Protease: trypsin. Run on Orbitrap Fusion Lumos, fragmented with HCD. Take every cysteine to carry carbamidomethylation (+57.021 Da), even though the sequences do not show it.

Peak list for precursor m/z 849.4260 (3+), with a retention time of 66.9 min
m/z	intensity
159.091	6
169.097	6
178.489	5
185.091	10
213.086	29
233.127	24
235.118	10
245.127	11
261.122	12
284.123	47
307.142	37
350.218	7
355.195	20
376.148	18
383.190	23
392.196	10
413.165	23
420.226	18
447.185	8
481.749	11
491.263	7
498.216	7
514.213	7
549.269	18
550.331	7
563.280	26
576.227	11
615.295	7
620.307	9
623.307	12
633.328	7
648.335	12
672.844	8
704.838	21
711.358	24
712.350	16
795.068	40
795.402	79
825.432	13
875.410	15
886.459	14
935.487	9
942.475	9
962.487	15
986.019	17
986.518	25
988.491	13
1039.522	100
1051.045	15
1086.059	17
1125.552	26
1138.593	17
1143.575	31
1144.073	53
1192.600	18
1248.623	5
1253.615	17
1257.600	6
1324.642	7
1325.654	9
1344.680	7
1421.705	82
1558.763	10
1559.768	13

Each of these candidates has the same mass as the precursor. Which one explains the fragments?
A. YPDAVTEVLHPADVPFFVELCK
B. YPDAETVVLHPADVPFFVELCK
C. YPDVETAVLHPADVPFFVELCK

Best fit: B
Count of matched b and y ions: 23 for A, 26 for B and 22 for C.

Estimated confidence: 99%
Fragment matches: 307.142 = y2+; 420.226 = y3+; 549.269 = y4+; 648.335 = y5+; 795.402 = y6+; 942.475 = y7+; 1039.522 = y8+; 1138.593 = y9+; 1253.615 = y10+; 1324.642 = y11+; 1421.705 = y12+; 711.358 = y12++; 1558.763 = y13+; 935.487 = y16++; 986.019 = y17++; 1086.059 = y19++; 1143.575 = y20++; 795.068 = y21+++; 261.122 = b2+; 376.148 = b3+; 447.185 = b4+; 576.227 = b5+; 875.410 = b8+; 988.491 = b9+; 1125.552 = b10+; 563.280 = b10++; 704.838 = b13++; 233.127 = a2+; 169.097 = int. PA; 185.091 = int. PD-CO; 213.086 = int. PD; 235.118 = int. HP; 245.127 = int. PF; 284.123 = int. PDA; 350.218 = int. VLH; 383.190 = int. PADV; 392.196 = int. PFF; 413.165 = int. PDAE; 491.263 = int. VPFF; 514.213 = int. PDAET; 620.307 = int. PFFVE; 986.518 = y17++ iso1; 1144.073 = y20++ iso1; 1325.654 = y11+ iso1; 1559.768 = y13+ iso1